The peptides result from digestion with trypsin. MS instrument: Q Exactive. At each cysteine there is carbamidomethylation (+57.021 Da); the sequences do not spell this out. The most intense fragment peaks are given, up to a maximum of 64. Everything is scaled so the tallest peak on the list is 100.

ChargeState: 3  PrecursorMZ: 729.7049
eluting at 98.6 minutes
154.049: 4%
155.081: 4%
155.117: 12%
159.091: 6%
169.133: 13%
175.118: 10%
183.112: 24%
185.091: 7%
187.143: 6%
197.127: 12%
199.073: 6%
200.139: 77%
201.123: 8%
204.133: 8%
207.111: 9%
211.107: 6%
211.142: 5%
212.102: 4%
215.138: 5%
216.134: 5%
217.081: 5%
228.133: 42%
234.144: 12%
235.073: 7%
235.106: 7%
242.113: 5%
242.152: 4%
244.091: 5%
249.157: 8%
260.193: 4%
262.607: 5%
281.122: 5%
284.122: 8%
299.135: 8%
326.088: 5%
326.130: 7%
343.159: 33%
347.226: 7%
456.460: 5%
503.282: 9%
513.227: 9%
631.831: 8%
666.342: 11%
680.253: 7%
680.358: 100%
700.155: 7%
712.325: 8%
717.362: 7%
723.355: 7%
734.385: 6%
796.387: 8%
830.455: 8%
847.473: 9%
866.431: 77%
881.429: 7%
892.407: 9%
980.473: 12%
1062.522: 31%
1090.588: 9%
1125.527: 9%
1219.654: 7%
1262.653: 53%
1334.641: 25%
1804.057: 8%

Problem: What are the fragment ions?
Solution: {"234.144": "y2", "347.226": "y3", "734.385": "y6", "847.473": "y7", "1090.588": "y9", "1219.654": "y10", "1334.641": "y11", "717.362": "y12^2", "866.431": "y15^2", "980.473": "y17^2", "228.133": "b2", "343.159": "b3", "216.134": "y2-H2O", "215.138": "y4-NH3^2", "830.455": "y7-NH3", "211.107": "b2-NH3", "326.130": "b3-NH3", "200.139": "a2", "183.112": "LS-H2O internal", "185.091": "PS internal", "201.123": "LS internal", "211.142": "IP internal", "281.122": "PSN-H2O internal", "299.135": "PSN internal", "513.227": "PSNVD internal"}

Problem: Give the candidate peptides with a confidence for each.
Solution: NIDIPSNVDEDKLQCVLSK
Estimated probability: 99%